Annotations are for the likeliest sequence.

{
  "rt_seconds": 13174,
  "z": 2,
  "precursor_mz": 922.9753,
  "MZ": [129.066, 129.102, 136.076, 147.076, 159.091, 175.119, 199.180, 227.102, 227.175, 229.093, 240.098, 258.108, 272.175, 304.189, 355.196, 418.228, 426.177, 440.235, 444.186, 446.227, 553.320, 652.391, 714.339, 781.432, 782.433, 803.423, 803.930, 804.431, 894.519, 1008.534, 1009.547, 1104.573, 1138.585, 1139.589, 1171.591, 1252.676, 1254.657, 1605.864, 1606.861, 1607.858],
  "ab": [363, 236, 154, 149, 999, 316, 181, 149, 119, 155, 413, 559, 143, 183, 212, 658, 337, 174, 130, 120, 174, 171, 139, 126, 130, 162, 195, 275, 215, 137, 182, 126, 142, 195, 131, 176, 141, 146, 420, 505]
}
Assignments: 129.102 (y1-H2O+), 136.076 (immonium Y), 199.180 (a2+), 227.175 (b2+), 418.228 (y4+), 1008.534 (y10+), 1171.591 (y11+)
Ranked matches: {"LLEGNFYGSLFSVPSSK": "90%"}
Modifications: none
Backbone bonds with an ion: 4 of 16
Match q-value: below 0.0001
Source protein: Glutamate receptor (GRIN2A, U3D564)
Residues: 1319-1335

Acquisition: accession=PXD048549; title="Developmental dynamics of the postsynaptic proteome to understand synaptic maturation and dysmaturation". Organisms in this study: Callithrix jacchus and Mus musculus. The sample: health: normal; time: adult; extract: postsynaptic density fraction. Digested with trypsin. For these measurements the instrument was Q Exactive HF-X and fragmentation was done by HCD.